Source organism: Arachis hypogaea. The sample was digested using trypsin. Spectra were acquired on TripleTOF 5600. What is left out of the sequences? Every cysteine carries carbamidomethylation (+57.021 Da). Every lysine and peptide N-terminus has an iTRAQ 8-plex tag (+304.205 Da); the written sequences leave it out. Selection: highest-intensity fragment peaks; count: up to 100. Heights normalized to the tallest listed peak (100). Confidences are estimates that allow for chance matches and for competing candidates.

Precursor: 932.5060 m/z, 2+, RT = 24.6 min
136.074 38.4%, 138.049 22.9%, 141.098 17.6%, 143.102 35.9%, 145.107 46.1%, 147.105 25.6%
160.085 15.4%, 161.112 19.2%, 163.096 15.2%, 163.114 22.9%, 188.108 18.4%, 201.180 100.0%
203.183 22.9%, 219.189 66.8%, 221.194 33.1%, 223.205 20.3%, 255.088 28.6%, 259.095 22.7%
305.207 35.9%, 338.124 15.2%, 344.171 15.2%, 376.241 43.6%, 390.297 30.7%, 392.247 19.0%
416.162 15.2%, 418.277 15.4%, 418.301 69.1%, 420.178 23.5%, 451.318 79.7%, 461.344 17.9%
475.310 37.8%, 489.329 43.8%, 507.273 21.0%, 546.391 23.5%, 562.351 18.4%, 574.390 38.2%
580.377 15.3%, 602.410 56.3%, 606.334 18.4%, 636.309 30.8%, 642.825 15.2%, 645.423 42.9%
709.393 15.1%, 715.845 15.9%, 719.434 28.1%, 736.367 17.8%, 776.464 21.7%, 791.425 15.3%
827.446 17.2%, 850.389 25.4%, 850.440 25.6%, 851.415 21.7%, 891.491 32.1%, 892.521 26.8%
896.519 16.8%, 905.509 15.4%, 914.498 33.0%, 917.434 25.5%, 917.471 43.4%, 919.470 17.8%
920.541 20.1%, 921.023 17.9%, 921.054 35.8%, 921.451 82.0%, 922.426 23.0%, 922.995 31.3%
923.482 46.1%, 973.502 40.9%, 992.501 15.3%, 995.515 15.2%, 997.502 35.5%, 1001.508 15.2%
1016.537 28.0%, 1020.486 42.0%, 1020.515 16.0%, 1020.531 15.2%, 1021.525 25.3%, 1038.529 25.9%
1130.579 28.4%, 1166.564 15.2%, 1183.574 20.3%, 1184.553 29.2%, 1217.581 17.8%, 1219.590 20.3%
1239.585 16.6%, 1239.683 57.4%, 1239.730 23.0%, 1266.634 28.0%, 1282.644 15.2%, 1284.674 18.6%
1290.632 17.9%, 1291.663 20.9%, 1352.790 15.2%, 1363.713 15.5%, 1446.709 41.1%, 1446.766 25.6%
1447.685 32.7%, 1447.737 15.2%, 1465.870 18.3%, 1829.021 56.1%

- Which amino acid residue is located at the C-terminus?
  Lysine [K].

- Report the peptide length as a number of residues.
  It has 12 residues.

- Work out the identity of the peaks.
  451.318: y1
1219.590: y8
1290.632: y9
1446.709: y11
418.301: b1
574.390: b3
645.423: b4
776.464: b5
891.491: b6
390.297: a1
546.391: a3

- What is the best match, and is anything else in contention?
  IGVAMDFSNSSK - almost certain, 99%